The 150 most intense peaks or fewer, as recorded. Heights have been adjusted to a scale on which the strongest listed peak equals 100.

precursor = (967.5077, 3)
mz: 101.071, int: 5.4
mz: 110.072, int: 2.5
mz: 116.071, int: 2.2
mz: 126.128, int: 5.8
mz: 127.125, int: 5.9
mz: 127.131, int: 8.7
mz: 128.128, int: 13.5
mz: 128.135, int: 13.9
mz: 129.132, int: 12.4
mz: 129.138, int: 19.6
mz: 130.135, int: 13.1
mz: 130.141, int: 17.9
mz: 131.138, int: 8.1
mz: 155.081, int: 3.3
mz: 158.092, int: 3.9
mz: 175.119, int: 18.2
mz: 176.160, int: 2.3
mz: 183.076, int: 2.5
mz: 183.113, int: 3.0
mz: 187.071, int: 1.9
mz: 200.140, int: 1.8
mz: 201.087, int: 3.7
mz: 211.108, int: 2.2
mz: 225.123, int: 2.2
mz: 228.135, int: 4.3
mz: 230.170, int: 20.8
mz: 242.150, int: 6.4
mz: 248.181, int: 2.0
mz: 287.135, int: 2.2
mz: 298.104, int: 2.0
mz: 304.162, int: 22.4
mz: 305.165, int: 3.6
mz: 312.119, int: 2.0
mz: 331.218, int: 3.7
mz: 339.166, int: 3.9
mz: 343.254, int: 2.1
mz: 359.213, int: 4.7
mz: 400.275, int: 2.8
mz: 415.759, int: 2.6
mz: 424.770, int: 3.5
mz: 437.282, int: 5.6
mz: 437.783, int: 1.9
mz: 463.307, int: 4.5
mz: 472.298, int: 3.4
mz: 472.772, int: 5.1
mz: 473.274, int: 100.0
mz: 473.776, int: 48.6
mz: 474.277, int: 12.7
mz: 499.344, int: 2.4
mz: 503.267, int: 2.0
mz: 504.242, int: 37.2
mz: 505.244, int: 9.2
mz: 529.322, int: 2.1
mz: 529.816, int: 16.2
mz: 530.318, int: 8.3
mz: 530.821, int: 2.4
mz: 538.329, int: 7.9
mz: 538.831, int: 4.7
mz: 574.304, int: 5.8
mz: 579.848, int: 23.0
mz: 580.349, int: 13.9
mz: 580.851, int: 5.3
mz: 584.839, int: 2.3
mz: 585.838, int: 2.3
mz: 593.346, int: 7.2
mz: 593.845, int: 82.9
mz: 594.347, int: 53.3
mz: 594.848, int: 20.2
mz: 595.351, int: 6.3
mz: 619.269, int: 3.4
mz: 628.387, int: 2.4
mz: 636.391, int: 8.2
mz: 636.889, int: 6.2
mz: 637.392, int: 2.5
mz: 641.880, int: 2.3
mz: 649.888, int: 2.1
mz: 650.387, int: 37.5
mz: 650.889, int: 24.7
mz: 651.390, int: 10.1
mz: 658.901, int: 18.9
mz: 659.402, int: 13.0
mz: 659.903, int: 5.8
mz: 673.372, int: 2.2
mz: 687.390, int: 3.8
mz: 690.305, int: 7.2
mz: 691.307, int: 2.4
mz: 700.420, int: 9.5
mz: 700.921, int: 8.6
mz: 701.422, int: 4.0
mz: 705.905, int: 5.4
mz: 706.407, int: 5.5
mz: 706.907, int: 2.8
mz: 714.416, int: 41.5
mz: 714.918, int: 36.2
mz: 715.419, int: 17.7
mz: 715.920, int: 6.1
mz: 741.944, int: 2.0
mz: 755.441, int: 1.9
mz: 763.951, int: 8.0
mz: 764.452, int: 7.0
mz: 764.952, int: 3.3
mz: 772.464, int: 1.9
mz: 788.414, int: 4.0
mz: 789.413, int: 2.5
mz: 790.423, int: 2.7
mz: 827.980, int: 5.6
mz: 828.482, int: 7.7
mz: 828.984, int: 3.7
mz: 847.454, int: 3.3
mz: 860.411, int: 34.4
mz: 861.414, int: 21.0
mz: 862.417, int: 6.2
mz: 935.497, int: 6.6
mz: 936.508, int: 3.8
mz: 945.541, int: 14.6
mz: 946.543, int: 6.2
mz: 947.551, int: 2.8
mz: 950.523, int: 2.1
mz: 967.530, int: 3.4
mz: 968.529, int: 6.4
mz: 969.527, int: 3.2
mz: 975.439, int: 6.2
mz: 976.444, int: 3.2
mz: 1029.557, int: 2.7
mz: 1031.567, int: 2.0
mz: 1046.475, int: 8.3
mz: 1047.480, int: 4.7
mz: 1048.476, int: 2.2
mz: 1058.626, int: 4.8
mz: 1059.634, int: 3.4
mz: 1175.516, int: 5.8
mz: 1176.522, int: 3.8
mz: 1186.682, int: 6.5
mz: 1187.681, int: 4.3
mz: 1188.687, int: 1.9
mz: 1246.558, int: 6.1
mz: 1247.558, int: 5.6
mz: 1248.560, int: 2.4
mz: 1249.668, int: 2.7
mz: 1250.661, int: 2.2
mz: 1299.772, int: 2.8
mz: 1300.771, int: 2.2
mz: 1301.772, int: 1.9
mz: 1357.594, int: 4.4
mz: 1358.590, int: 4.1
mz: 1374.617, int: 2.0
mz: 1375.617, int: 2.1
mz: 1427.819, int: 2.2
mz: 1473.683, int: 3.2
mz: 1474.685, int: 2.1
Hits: {"(+229.16)-EK(+229.16)NDLQLQVQAEADGLADAEER": "99%"}
Precursor mass error: +2.9 ppm; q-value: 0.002; Taxon: Mus musculus; Termini: one end was not made by the enzyme
Peak assignments: 101.071 (immonium Q) | 126.128 (reporter) | 127.125 (reporter) | 127.131 (reporter) | 128.128 (reporter) | 128.135 (reporter) | 129.132 (reporter) | 129.138 (reporter) | 130.135 (reporter) | 130.141 (reporter) | 131.138 (reporter) | 158.092 (y1-17) | 175.119 (y1) | 183.076 (int. AE-18) | 187.071 (int. AD) | 200.140 (int. QV-28) | 201.087 (int. AE) | 228.135 (int. QV) | 230.170 (tag ion) | 242.150 (int. LQ) | 287.135 (y2-17) | 304.162 (y2) | 305.165 (y2+i) | 331.218 (a1) | 359.213 (b1) | 415.759 (b3(2+)) | 473.274 (b4(2+)) | 473.776 (b4(2+)+i) | 474.277 (b4(2+)+2i) | 504.242 (y4) | 505.244 (y4+i) | 529.816 (b5(2+)) | 530.318 (b5(2+)+i) | 530.821 (b5(2+)+2i) | 584.839 (b6-18(2+)) | 593.845 (b6(2+)) | 594.347 (b6(2+)+i) | 594.848 (b6(2+)+2i) | 595.351 (b6(2+)+3i) | 619.269 (y5) | 641.880 (b7-17(2+)) | 650.387 (b7(2+)) | 650.889 (b7(2+)+i) | 651.390 (b7(2+)+2i) | 690.305 (y6) | 691.307 (y6+i) | 700.420 (int. K(+229.16)NDL) | 701.422 (int. K(+229.16)NDL+i) | 705.905 (b8-17(2+)) | 706.407 (b8-17(2+)+i) | 706.907 (b8-17(2+)+2i) | 714.416 (b8(2+)) | 714.918 (b8(2+)+i) | 715.419 (b8(2+)+2i) | 715.920 (b8(2+)+3i) | 755.441 (b9-17(2+)) | 763.951 (b9(2+)) | 764.452 (b9(2+)+i) | 764.952 (b9(2+)+2i) | 827.980 (b10(2+)) | 828.482 (b10(2+)+i) | 828.984 (b10(2+)+2i) | 860.411 (y8) | 861.414 (y8+i) | 862.417 (y8+2i) | 945.541 (b4) | 946.543 (b4+i) | 947.551 (b4+2i) | 975.439 (y9) | 976.444 (y9+i) | 1046.475 (y10) | 1047.480 (y10+i) | 1048.476 (y10+2i) | 1058.626 (b5) | 1059.634 (b5+i) | 1175.516 (y11) | 1176.522 (y11+i) | 1186.682 (b6) | 1187.681 (b6+i) | 1188.687 (b6+2i) | 1246.558 (y12) | 1247.558 (y12+i) | 1248.560 (y12+2i) | 1299.772 (b7) | 1300.771 (b7+i) | 1301.772 (b7+2i) | 1357.594 (y13-17) | 1358.590 (y13-17+i) | 1374.617 (y13) | 1375.617 (y13+i) | 1427.819 (b8) | 1473.683 (y14) | 1474.685 (y14+i)

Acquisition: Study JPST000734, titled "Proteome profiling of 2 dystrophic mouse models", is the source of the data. Biological source: Mus musculus. Sample conditions: strain: C57BL/6 background; material: tibialis anterior muscle; health: mixed: healthy and Duchenne muscular dystrophy models; multiplexed genotypes: wild type, mdx, mdx52 (3 mice each); fraction: IEF fraction 13. The proteins underwent trypsin digestion. How were the spectra acquired? On Q Exactive, using HCD.